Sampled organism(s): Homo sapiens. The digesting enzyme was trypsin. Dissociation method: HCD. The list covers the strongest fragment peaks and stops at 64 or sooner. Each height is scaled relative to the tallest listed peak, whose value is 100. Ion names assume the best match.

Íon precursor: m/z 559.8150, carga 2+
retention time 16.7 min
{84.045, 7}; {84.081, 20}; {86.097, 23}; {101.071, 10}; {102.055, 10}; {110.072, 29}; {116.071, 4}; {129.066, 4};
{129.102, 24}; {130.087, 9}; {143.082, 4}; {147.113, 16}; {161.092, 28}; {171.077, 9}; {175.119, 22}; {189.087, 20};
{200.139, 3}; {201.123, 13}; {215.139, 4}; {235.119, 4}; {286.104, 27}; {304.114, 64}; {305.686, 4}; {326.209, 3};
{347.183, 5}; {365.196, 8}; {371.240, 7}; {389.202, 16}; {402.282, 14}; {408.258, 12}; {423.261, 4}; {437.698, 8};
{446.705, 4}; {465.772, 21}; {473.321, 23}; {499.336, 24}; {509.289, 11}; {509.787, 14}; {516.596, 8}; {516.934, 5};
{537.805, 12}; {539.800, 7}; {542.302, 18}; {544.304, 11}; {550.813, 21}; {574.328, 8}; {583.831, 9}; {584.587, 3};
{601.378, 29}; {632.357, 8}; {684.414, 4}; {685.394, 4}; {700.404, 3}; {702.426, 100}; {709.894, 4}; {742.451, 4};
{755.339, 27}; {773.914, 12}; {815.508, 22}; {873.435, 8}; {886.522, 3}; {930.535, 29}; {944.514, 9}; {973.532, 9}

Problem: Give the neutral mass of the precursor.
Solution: 1117.615 Da; that is (m/z − 1.00728) times 2.

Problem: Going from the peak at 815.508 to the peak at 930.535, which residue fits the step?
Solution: Gap 115.027: aspartate (D), residue mass 115.027.

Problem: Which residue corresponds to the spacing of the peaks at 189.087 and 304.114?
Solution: Measured gap 115.027 versus residue mass 115.027: a match to aspartate (D).

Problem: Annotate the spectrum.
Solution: 147.113 = y1 | 402.282 = y3 | 473.321 = y4 | 601.378 = y5 | 702.426 = y6 | 815.508 = y7 | 408.258 = y7++ | 930.535 = y8 | 465.772 = y8++ | 509.289 = y9++ | 189.087 = b2 | 304.114 = b3 | 873.435 = b8 | 129.102 = y1-H2O | 130.087 = y1-NH3 | 684.414 = y6-H2O | 685.394 = y6-NH3 | 171.077 = b2-H2O | 286.104 = b3-H2O | 161.092 = a2 | 215.139 = internal-IT | 84.045 = immonium Q-NH3 | 84.081 = immonium K-NH3 | 86.097 = immonium L/I | 101.071 = immonium Q | 509.787 = y9++ isotope

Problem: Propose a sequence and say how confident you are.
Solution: TSDITQARVK - high, 99%

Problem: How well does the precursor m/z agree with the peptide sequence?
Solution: Theory gives m/z 559.8118; the error is then +5.6 ppm.

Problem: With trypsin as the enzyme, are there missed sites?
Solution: n = 1; after R8.

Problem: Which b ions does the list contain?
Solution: b2, b3 and b8.